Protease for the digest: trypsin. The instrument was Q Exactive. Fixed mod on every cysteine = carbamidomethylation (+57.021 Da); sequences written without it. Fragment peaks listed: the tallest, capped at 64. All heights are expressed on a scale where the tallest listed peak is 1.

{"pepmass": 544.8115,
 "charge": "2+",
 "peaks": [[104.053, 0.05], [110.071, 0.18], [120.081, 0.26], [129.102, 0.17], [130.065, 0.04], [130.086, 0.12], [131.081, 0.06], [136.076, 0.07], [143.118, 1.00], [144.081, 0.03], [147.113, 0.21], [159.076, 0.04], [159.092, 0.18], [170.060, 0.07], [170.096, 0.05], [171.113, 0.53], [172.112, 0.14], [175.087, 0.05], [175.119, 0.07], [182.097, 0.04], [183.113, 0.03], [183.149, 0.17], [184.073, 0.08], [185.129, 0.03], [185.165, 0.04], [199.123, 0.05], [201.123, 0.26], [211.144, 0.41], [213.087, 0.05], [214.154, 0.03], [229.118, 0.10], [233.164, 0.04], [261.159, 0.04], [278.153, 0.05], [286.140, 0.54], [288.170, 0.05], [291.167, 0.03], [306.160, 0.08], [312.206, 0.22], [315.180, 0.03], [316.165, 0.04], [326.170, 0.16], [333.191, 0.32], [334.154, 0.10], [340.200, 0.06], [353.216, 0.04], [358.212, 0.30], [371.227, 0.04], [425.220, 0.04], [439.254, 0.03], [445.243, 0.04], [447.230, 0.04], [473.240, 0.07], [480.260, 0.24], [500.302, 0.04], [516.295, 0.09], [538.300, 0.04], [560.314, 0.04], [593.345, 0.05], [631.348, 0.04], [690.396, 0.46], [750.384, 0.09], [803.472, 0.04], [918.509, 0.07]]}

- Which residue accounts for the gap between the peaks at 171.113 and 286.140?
  gap=115.027; residue=aspartate (D); residue mass=115.027

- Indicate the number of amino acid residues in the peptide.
  The peptide has 9 residues.

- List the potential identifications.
  GLDIPLFWK, confident

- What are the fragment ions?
  - 120.081: imm(F)
- 129.102: y1-H2O+
- 130.086: y1-NH3+
- 143.118: a2+
- 147.113: y1+
- 159.092: imm(W)
- 171.113: b2+
- 183.149: int(IP-CO)
- 201.123: int(LD-CO)
- 211.144: int(IP)
- 229.118: int(LD)
- 233.164: int(LF-CO)
- 261.159: int(LF)
- 286.140: b3+
- 306.160: int(FW-CO)
- 315.180: y2-H2O+
- 316.165: y2-NH3+
- 326.170: int(DIP)
- 333.191: y2+
- 334.154: int(FW)
- 358.212: int(PLF)
- 439.254: int(LDIP)
- 480.260: y3+
- 516.295: y8++
- 593.345: y4+
- 690.396: y5+
- 918.509: y7+

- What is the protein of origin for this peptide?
  Uridine nucleosidase Urh1 (NCU02055, Q7SDE3), residues 367 to 375.

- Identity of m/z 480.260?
  m/z 480.260 corresponds to y3+, i.e. the last 3 residues (FWK), charge 1+.